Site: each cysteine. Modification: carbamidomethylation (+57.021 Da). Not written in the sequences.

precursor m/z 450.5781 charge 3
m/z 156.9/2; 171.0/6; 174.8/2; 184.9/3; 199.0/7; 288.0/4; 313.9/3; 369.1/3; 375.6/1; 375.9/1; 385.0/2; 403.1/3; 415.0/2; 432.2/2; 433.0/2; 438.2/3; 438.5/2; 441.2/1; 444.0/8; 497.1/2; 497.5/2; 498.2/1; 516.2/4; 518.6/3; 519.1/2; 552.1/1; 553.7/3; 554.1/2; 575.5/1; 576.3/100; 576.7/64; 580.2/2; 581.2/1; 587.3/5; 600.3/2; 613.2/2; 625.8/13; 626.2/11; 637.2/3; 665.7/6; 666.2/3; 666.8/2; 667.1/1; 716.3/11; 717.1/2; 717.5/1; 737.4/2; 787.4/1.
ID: VVDEAVHPWGIK
Confidence: 0.90
Runners-up: -
Modified residues: none; Theoretical neutral mass: 1348.7139 Da; Error: -1.1 ppm; Bonds covered: 3 of 11; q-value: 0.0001; Order taken from the database: D3-V6, H7-K12
Identified fragments: {"b2+": 199.0, "y10++": 576.3, "b6+": 613.2, "y11++": 625.8}

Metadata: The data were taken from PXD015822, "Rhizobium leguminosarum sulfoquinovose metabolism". The sample was taken from Rhizobium cf. leguminosarum. Sample details: material: whole cell lysate; treatment: sulfoquinovose. The protease here was trypsin. Spectra were acquired by CID fragmentation; the instrument was LTQ Orbitrap Elite. Fragments were measured at unit resolution, so match them within 0.5 m/z.